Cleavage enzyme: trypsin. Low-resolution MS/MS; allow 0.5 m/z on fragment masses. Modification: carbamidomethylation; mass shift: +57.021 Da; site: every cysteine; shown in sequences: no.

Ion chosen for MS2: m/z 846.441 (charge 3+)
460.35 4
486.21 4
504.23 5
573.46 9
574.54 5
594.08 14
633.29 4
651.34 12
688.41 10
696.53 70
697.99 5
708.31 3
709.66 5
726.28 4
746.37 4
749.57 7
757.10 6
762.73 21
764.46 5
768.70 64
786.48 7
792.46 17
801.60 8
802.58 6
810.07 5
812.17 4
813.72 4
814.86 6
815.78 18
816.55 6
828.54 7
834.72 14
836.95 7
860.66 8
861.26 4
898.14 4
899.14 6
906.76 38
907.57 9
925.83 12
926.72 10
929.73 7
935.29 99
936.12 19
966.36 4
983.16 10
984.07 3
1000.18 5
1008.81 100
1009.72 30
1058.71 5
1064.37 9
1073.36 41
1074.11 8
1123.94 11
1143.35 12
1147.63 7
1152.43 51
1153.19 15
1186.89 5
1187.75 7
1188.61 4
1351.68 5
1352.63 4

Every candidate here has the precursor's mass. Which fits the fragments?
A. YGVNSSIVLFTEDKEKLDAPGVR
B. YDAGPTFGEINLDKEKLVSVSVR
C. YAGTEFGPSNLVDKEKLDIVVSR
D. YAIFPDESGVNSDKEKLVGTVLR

C

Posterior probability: 99%
Peak annotations: 460.35 (y4) | 504.23 (b5-18) | 573.46 (y5) | 594.08 (y10^2) | 651.34 (y11^2 or b6-18) | 688.41 (y6) | 708.31 (b7-18) | 726.28 (b7) | 768.70 (y21^3) | 792.46 (y22^3) | 801.60 (y7) | 906.76 (y16^2) | 925.83 (b17^2) | 929.73 (y8) | 935.29 (y17^2) | 983.16 (b18^2) | 1008.81 (y18^2) | 1058.71 (y9) | 1073.36 (y19^2) | 1123.94 (y20^2) | 1143.35 (y21-18^2) | 1152.43 (y21^2) | 1186.89 (y10) | 1187.75 (y22^2) | 1351.68 (b13) | 1352.63 (b13 13C)